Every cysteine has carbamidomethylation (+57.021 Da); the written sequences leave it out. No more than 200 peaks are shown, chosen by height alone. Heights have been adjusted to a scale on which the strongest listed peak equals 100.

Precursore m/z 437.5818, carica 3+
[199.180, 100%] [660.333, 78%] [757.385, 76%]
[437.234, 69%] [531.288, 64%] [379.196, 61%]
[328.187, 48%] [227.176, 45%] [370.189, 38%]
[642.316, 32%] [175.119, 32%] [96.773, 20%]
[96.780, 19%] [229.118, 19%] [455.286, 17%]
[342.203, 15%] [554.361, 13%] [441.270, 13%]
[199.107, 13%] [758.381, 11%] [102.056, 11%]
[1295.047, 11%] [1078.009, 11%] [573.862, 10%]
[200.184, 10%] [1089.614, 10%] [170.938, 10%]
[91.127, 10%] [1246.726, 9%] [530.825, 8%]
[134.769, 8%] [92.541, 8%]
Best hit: LIIDVPEENLR, probability 99%
PTMs: none; Backbone bonds with an ion: 6 of 10; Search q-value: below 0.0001; From protein: ATP phosphoribosyltransferase (hisG, O34520); Residues: 39-49
Peak assignments: 102.056 -> imm(E) | 175.119 -> y1 | 199.180 -> a2 | 200.184 -> a2 iso1 | 227.176 -> b2 | 229.118 -> internal-ID | 328.187 -> internal-IDV | 342.203 -> internal-IID | 370.189 -> y6-H2O²⁺ | 379.196 -> y6²⁺ | 441.270 -> internal-IIDV | 455.286 -> b4 | 531.288 -> y4 | 554.361 -> b5 | 642.316 -> y5-H2O | 660.333 -> y5 | 757.385 -> y6 | 758.381 -> y6 iso1

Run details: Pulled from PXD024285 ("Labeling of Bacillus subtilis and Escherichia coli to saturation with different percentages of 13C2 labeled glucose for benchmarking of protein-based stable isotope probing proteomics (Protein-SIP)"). Species listed for the study: Escherichia coli and Bacillus subtilis subsp. subtilis 6051-HGW. Experimental condition: strain: ATCC 6051; material: cells; medium: Bacillus minimal medium with glucose; treatment: glucose-2-13C labeling; dose: 0% 13C2 glucose (natural abundance). Proteolytic enzyme: trypsin. Acquired on Q Exactive Plus with HCD.